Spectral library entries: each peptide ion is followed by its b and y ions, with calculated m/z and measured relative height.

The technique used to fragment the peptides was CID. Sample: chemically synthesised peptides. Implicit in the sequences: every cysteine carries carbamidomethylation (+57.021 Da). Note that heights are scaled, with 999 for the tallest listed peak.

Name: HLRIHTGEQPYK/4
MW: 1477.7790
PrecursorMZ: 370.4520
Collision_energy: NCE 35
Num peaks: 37
136.4220 10 b3(3+)
147.1128 30 y1
204.1181 118 y3(2+)
204.1293 118 b3(2+)
219.8030 2 b5(3+)
251.1503 4 b2
253.4855 8 b6(3+)
260.6714 1 b4(2+)
268.1474 9 y4(2+)
272.4927 25 b7(3+)
310.1761 38 y2
315.5069 175 b8(3+)
320.4909 5 y8(3+)
329.2008 85 b5(2+)
358.1856 999 y9(3+)
358.1931 999 b9(3+)
361.1794 24 y6(2+)
379.7246 7 b6(2+)
407.2289 673 y3
407.2514 673 b3
408.2354 208 b7(2+)
410.2193 4 y10(3+)
411.7032 15 y7(2+)
444.8984 15 b11(3+)
447.9140 4 y11(3+)
472.7567 433 b8(2+)
520.3354 4 b4
535.2875 17 y4
536.7747 220 y9(2+)
536.7859 220 b9(2+)
585.3123 3 b10(2+)
657.3943 4 b5
664.3301 4 y5
671.3673 1 y11(2+)
721.3515 1 y6
822.3992 1 y7
944.5061 1 b8

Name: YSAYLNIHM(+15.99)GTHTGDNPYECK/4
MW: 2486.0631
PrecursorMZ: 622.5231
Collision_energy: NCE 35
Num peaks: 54
218.5967 7 y3(2+)
251.1026 470 b2
300.1283 21 y4(2+)
307.1435 114 y2
322.1397 65 b3
348.6547 93 y5(2+)
407.5049 27 y10(3+)
436.1860 106 y3
441.1874 40 y11(3+)
460.1946 23 y12(3+)
463.1896 26 y7(2+)
485.2031 86 b4
502.5663 51 b13(3+)
509.2064 235 y13(3+)
521.5734 65 b14(3+)
542.2242 198 y9(2+)
554.8927 151 y14(3+)
555.2579 151 b9(2+)
559.9157 207 b15(3+)
583.7686 20 b10(2+)
592.5874 178 y15(3+)
597.9300 242 b16(3+)
598.2871 242 b5
599.2494 180 y4
610.7537 330 y10(2+)
630.6017 106 y16(3+)
634.2924 12 b11(2+)
661.2775 48 y11(2+)
668.2964 999 y17(3+)
684.6354 24 b18(3+)
689.7883 65 y12(2+)
696.3021 125 y5
702.8219 77 b12(2+)
712.3301 60 b6
727.6496 63 b19(3+)
780.9931 73 b20(3+)
810.3451 151 y6
825.4141 19 b7
831.8354 165 y14(2+)
839.3699 50 b15(2+)
888.3774 131 y15(2+)
896.3914 202 b16(2+)
925.3720 45 y7
945.3989 218 y16(2+)
962.4730 13 b8
982.3935 54 y8
1001.9409 56 y17(2+)
1026.4495 20 b18(2+)
1083.4412 59 y9
1083.4725 59 y18(2+)
1090.9707 20 b19(2+)
1166.5299 2 b10
1220.5001 2 y10
1562.7057 3 b14

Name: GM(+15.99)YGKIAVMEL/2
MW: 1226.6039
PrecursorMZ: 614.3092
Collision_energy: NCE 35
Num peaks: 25
205.0641 16 b2
261.1445 258 y2
277.1256 3 b5(2+)
368.1275 41 b3
369.1862 37 b7(2+)
392.1850 333 y3
402.2384 2 y7(2+)
418.7204 10 b8(2+)
425.1489 64 b4
484.2406 111 b9(2+)
491.2534 122 y4
512.2808 17 y9(2+)
548.7619 999 b10(2+)
553.2439 78 b5
562.2905 51 y5
585.7985 394 y10(2+)
666.3279 65 b6
675.3746 24 y6
737.3651 134 b7
803.4695 22 y7
836.4335 636 b8
860.4910 81 y8
967.4740 373 b9
1023.5543 131 y9
1096.5166 48 b10

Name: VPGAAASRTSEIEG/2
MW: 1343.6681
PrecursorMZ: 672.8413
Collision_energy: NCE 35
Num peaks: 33
197.1284 9 b2
205.0819 21 y2
254.1499 31 b3
318.1660 42 y3
325.1870 68 b4
396.1983 116 y7(2+)
396.2242 116 b5
406.2247 5 b9(2+)
447.2086 24 y4
449.7407 19 b10(2+)
467.2613 81 b6
475.2329 183 y9(2+)
514.2620 186 b11(2+)
534.2406 15 y5
546.2700 58 y11(2+)
554.2933 37 b7
570.8040 336 b12(2+)
574.7808 58 y12(2+)
623.3071 999 y13(2+)
635.2883 761 y6
635.3253 761 b13(2+)
710.3944 38 b8
791.3893 41 y7
811.4421 36 b9
878.4214 167 y8
898.4741 45 b10
949.4585 153 y9
1020.4956 194 y10
1027.5167 192 b11
1091.5327 17 y11
1140.6007 264 b12
1148.5542 131 y12
1245.6069 18 y13

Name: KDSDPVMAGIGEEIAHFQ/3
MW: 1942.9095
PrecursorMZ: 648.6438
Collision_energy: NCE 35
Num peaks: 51
216.1055 3 y3(2+)
244.1292 15 b2
251.6241 6 y4(2+)
272.1241 5 b5(2+)
294.1448 149 y2
308.1661 4 y5(2+)
331.1612 4 b3
372.6874 12 y6(2+)
387.1786 23 b7(2+)
422.6971 20 b8(2+)
431.2037 441 y3
437.2087 36 y7(2+)
446.1881 32 b4
451.2078 50 b9(2+)
465.7194 50 y8(2+)
502.2408 217 y4
507.7499 304 b10(2+)
522.2615 62 y9(2+)
536.2606 162 b11(2+)
543.2409 29 b5
550.7722 77 y10(2+)
586.2908 61 y11(2+)
600.7819 145 b12(2+)
615.3250 149 y5
642.3093 43 b6
665.3032 172 b13(2+)
701.3452 33 y13(2+)
721.8452 332 b14(2+)
744.3675 97 y6
749.8716 50 y14(2+)
757.3638 878 b15(2+)
773.3498 69 b7
807.3851 20 y15(2+)
825.8932 918 b16(2+)
844.3869 85 b8
850.9011 43 y16(2+)
873.4101 120 y7
899.4274 999 b17(2+)
901.4084 151 b9
908.4146 74 y17(2+)
930.4316 257 y8
1014.4924 61 b10
1043.5156 13 y9
1071.5139 18 b11
1100.5371 16 y10
1171.5742 2 y11
1200.5565 7 b12
1302.6147 3 y12
1329.5991 4 b13
1442.6832 1 b14
1513.7203 1 b15

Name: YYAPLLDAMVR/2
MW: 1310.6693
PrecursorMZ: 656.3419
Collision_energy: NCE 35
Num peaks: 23
274.1874 14 y2
296.1496 4 y5(2+)
327.1339 407 b2
398.1711 347 b3
405.2278 15 y3
409.2336 9 y7(2+)
457.7600 285 y8(2+)
476.2650 48 y4
493.2786 460 y9(2+)
495.2238 19 b4
574.8102 18 y10(2+)
591.2919 153 y5
608.3079 66 b5
704.3760 72 y6
721.3920 80 b6
817.4600 34 y7
836.4189 26 b7
907.4560 19 b8
914.5128 999 y8
985.5499 436 y9
1038.4965 26 b9
1137.5649 50 b10
1148.6133 15 y10

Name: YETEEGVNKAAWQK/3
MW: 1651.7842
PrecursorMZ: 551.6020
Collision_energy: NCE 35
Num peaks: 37
231.1290 3 y3(2+)
275.1714 9 y2
293.1132 119 b2
302.1661 2 y5(2+)
366.2136 3 y6(2+)
394.1609 9 b3
423.2350 10 y7(2+)
461.2507 9 y3
472.7693 3 y8(2+)
501.2800 24 y9(2+)
523.2035 6 b4
525.7405 2 b9(2+)
532.2878 14 y4
561.2591 2 b10(2+)
565.8013 27 y10(2+)
596.7776 2 b11(2+)
603.3250 20 y5
630.3226 66 y11(2+)
652.2460 5 b5
680.8464 999 y12(2+)
689.8173 2 b12(2+)
709.2675 2 b6
731.4199 2 y6
745.3677 97 y13(2+)
753.8466 7 b13(2+)
808.3359 3 b7
845.4628 4 y7
922.3788 2 b8
944.5312 1 y8
1001.5527 1 y9
1050.4739 1 b9
1121.5110 1 b10
1130.5953 1 y10
1192.5481 1 b11
1259.6378 1 y11
1360.6855 1 y12
1378.6273 1 b12

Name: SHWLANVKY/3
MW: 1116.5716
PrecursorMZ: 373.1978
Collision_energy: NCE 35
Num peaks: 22
113.0527 1 b2(2+)
182.0812 117 y1
205.1259 22 y3(2+)
206.0924 2 b3(2+)
225.0982 38 b2
262.1474 361 y4(2+)
262.6344 361 b4(2+)
298.1530 822 b5(2+)
310.1761 121 y2
354.2080 20 y6(2+)
355.1745 183 b6(2+)
404.7086 62 b7(2+)
409.2445 344 y3
411.1775 27 b3
447.2476 18 y7(2+)
468.7561 46 b8(2+)
523.2875 999 y4
524.2616 622 b4
594.3246 53 y5
595.2987 194 b5
709.3416 21 b6
808.4100 13 b7